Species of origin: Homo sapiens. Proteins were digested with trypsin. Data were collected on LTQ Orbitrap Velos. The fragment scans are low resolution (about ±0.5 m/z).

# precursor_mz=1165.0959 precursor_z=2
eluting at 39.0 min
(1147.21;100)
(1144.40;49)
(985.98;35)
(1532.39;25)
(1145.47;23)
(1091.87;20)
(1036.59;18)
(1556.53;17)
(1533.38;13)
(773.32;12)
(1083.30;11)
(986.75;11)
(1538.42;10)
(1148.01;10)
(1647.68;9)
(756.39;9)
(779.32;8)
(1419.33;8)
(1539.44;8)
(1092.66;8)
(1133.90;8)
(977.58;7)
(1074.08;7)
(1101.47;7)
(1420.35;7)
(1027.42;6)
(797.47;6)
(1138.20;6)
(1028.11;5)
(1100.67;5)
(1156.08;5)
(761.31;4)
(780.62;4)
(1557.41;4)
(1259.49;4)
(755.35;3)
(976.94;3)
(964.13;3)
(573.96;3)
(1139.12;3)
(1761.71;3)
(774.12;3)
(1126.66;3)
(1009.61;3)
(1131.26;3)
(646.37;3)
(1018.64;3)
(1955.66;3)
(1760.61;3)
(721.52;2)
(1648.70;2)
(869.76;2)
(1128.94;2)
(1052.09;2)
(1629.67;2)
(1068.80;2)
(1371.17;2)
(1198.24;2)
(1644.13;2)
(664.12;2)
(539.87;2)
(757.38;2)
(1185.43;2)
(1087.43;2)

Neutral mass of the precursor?
2328.177 Da, i.e. (m/z − 1.00728) × 2.

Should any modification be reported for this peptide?
Yes. Modification(s): carbamidomethylation on C9.

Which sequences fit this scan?
1. EKTPLIDLC(cam)DGQADQAAKVEK (99%)

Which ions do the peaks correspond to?
y_11 at 1144.40; y_18++ at 985.98; y_14 at 1532.39; y_11 isotope at 1145.47; y_19++ at 1036.59; b_14 at 1556.53; y_14 isotope at 1533.38; y_7 at 773.32; b_14-H2O at 1538.42; y_15 at 1647.68; y_7-NH3 at 756.39; b_7-H2O at 779.32; y_13 at 1419.33; b_14-H2O isotope at 1539.44; y_13 isotope at 1420.35; y_20++ at 1100.67; p-H2O++ at 1156.08; b_14 isotope at 1557.41; y_12 at 1259.49; y_7-H2O at 755.35; y_16 isotope at 1761.71; y_7 isotope at 774.12; y_16 at 1760.61; y_15 isotope at 1648.70; y_15-H2O at 1629.67; b_6-H2O at 664.12; y_7-NH3 isotope at 757.38; b_10 at 1185.43; y_10 at 1087.43

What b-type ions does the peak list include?
b10 and b14.

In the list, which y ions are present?
y7, y10, y11, y12, y13, y14, y15, y16, y18, y19 and y20.